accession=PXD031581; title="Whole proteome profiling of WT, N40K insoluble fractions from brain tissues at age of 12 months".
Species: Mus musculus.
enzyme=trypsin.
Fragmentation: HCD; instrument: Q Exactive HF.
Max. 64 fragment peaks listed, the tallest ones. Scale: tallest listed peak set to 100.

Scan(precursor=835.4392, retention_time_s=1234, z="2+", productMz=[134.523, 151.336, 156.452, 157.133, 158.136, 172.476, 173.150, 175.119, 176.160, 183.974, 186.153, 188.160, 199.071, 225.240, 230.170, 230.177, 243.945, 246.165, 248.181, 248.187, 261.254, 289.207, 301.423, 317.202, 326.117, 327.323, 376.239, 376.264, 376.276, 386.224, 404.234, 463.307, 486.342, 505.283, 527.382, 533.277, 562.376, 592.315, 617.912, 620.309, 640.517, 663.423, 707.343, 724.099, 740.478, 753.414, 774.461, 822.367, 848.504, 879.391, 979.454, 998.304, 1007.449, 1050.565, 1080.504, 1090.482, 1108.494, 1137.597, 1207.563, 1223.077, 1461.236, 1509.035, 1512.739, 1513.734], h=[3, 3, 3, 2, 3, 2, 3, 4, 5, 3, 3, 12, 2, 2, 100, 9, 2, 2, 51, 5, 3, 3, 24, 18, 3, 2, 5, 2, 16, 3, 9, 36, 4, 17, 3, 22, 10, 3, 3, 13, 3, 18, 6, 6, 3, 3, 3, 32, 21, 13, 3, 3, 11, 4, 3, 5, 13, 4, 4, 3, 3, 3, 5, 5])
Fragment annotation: 376.276 y1 +K[+229.1629] | 463.307 y2 +S | 562.376 y3 +V | 663.423 y4 +T | 848.504 y6 +GQ | 1050.565 y8 +SD | 1137.597 y9 +S | 317.202 b1 +[+229.1629]-S | 404.234 b2 +S | 533.277 b3 +E | 620.309 b4 +S | 707.343 b5 +S | 822.367 b6 +D | 879.391 b7 +G | 1007.449 b8 +Q | 1108.494 b9 +T | 1207.563 b10 +V | 774.461 y5-NH3 | 386.224 b2-H2O | 1090.482 b9-H2O | 289.207 a1 | 376.239 a2 | 505.283 a3 | 592.315 a4 | 979.454 a8 | 1080.504 a9 | 230.170 tag ion
Putative peptide: [+229.1629]-SSESSDGQTVSK[+229.1629] (99%)
Mods: a TMT 6/10/11-plex tag on the N-terminus and a TMT 6/10/11-plex tag on K12
Chemical formula: C62[13C]8H118N16[15N]2O28
Monoisotopic mass: 1668.8572 Da
Bonds covered: 11 of 11
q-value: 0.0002
Protein match: Zinc finger protein 280C (Znf280c, Q6P3Y5)
Residues: 124-135
Observed mass: 1668.864 Da
Stretches of unproven order: none